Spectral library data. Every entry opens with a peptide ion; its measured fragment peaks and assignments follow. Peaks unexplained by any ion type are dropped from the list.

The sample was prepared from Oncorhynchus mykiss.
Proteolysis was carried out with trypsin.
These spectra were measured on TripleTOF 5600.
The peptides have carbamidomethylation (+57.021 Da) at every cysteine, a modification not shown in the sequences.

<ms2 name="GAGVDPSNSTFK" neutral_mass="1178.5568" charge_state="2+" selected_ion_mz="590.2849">
<mz>780.389 895.416 257.159 272.125 1051.510 762.372 285.161 581.275 877.401 596.297 400.186 994.479 390.697 294.181 372.187 382.173 395.222 215.102 634.281</mz>
<abundance>100 69 17 10 9 8 7 5 5 5 5 5 4 4 3 3 3 2 2</abundance>
<label>"y7+" "y8+" "a4+" "GVD internal" "y10+" "y7-H2O+" "b4+" "precursor-H2O++" "y8-H2O+" "y5+" "b5+" "y9+" "y7++" "y2+" "a5+" "b5-H2O+" "y3+" "VD internal" "PSNSTF internal"</label>
</ms2>
Assignment confidence: near certain

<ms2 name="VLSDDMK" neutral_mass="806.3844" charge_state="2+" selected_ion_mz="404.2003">
<mz>595.237 708.326 278.155 318.093 213.161 393.178 508.209 395.193 690.313 577.224 395.688</mz>
<abundance>100 33 13 10 8 5 4 4 2 1 1</abundance>
<label>"y5+" "y6+" "y2+" "SDD internal" "b2+" "y3+" "y4+" "precursor-H2O++" "y6-H2O+" "y5-H2O+" "precursor-NH3++"</label>
</ms2>
Assignment confidence: near certain